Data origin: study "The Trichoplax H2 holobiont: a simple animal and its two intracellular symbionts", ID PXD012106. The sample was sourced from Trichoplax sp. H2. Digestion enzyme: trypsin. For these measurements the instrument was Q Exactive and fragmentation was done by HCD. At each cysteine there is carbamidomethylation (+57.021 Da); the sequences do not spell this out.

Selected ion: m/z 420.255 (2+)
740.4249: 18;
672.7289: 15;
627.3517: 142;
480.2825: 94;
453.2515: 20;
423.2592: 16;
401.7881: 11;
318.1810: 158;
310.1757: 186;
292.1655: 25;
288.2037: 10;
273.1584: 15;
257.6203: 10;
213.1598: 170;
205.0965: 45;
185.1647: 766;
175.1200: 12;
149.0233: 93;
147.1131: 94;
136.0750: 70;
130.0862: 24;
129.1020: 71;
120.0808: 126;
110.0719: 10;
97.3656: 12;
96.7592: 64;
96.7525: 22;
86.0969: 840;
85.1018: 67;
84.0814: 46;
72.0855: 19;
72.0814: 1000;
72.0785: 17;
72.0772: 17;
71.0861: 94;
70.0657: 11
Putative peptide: VLFGLYK (confident)
Mods: none | Chemical formula: C43H66N8O9 | Monoisotopic mass: 838.4953 Da | Matched intensity: 88% | Bond coverage: 6 of 6 | From protein: Aminopeptidase (TRIADDRAFT_36517, B3S7T8) | Location: 109-115 | Precursor neutral mass: 838.495 Da
What each peak is: 72.08 [immonium V], 86.10 [immonium L/I], 185.16 [a2], 310.18 [y2], 213.16 [b2], 318.18 [int. LFG], 627.35 [y5], 120.08 [immonium F], 147.11 [y1], 480.28 [y4], 129.10 [y1-H2O], 136.08 [immonium Y], 84.08 [immonium K-NH3], 205.10 [int. FG], 292.17 [y2-H2O], 130.09 [y1-NH3], 740.42 [y6], 423.26 [y3]